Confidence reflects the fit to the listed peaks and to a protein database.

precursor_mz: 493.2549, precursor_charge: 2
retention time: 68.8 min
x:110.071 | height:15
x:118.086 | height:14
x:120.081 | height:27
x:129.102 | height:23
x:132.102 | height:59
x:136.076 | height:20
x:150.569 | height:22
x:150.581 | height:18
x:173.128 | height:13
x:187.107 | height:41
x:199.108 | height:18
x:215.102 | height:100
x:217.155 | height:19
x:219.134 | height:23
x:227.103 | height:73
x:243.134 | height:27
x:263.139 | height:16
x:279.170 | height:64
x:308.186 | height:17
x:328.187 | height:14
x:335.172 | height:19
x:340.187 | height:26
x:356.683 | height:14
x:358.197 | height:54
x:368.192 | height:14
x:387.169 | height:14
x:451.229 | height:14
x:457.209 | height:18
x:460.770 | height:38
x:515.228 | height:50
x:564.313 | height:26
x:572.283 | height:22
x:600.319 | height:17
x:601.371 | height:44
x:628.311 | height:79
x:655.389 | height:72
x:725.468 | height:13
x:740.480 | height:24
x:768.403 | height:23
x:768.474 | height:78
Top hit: M[+15.9949]PAAQLPEL, probability 0.99
Calculated monoisotopic mass: 984.4950 Da
Error: +0.2 ppm
Intensity explained: 30%
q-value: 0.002
Observed mass: 984.495 Da
Peak annotations:
x:110.071 | height:15 | assignment:none
x:118.086 | height:14 | assignment:none
x:120.081 | height:27 | assignment:none
x:129.102 | height:23 | assignment:none
x:132.102 | height:59 | assignment:y1
x:136.076 | height:20 | assignment:none
x:150.569 | height:22 | assignment:none
x:150.581 | height:18 | assignment:none
x:173.128 | height:13 | assignment:none
x:187.107 | height:41 | assignment:none
x:199.108 | height:18 | assignment:none
x:215.102 | height:100 | assignment:none
x:217.155 | height:19 | assignment:none
x:219.134 | height:23 | assignment:none
x:227.103 | height:73 | assignment:none
x:243.134 | height:27 | assignment:y2-H2O
x:263.139 | height:16 | assignment:none
x:279.170 | height:64 | assignment:none
x:308.186 | height:17 | assignment:none
x:328.187 | height:14 | assignment:none
x:335.172 | height:19 | assignment:none
x:340.187 | height:26 | assignment:y3-H2O
x:356.683 | height:14 | assignment:none
x:358.197 | height:54 | assignment:y3
x:368.192 | height:14 | assignment:PAAQ internal
x:387.169 | height:14 | assignment:b4
x:451.229 | height:14 | assignment:b5-CH4SO
x:457.209 | height:18 | assignment:none
x:460.770 | height:38 | assignment:none
x:515.228 | height:50 | assignment:b5
x:564.313 | height:26 | assignment:b6-CH4SO
x:572.283 | height:22 | assignment:none
x:600.319 | height:17 | assignment:a6
x:601.371 | height:44 | assignment:none
x:628.311 | height:79 | assignment:b6
x:655.389 | height:72 | assignment:none
x:725.468 | height:13 | assignment:none
x:740.480 | height:24 | assignment:none
x:768.403 | height:23 | assignment:none
x:768.474 | height:78 | assignment:none

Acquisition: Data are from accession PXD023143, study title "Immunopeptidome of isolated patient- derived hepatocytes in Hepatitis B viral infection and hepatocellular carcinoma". The sample under study is from Homo sapiens. Recorded for this sample: extract: HLA-I bound peptides (immunoprecipitation). Enzyme field: none; sample not digested. Measured on Orbitrap Fusion Lumos (HCD).